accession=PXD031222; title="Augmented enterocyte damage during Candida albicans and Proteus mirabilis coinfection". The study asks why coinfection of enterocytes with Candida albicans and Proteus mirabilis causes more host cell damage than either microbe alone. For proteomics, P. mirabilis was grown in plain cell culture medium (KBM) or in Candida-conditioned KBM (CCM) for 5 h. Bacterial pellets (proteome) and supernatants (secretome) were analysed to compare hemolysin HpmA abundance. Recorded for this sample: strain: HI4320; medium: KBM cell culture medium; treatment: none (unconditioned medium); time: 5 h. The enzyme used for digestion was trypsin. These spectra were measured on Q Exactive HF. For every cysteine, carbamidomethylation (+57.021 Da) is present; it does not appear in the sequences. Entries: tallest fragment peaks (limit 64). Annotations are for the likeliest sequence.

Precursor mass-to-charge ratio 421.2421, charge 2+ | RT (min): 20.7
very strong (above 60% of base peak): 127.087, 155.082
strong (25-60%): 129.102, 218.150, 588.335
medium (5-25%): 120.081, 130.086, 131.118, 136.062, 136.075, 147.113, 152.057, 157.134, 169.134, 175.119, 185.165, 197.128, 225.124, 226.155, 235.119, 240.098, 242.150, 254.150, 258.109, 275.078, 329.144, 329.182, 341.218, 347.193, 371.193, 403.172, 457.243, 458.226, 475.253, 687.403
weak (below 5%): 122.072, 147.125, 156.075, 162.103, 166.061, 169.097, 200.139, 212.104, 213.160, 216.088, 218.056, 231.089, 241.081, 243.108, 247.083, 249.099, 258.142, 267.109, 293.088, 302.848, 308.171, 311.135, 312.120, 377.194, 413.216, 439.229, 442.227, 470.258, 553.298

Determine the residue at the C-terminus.
Residue: lysine (K).

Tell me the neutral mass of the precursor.
Computed: 840.470 Da. Method: (m/z − 1.00728) × 2.

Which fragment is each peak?
147.113	y1 +K
218.150	y2 +A
347.193	y3 +E
475.253	y4 +Q
588.335	y5 +L
687.403	y6 +V
155.082	b2 +GP
254.150	b3 +V
129.102	y1-H2O
130.086	y1-NH3
200.139	y2-H2O
329.182	y3-H2O
457.243	y4-H2O
458.226	y4-NH3
127.087	a2
226.155	a3
169.134	internal PV-CO
185.165	internal VL-CO
197.128	internal PV
213.160	internal VL
240.098	internal QE-H2O
242.150	internal LQ
258.109	internal QE
311.135	internal QEA-H2O
329.144	internal QEA
341.218	internal VLQ
371.193	internal LQE
442.227	internal LQEA
470.258	internal VLQE

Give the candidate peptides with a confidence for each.
GPVLQEAK (prob. 0.99)

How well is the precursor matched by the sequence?
The expected m/z is 421.2425, making the error -1.0 ppm.

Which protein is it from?
Glutamate-pyruvate aminotransferase AlaA (PMI1765, B4EZD3, Proteus mirabilis), residues 19 to 26.

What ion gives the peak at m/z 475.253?
That's y4 at m/z 475.253, in other words the last 4 residues (QEAK), charge 1+.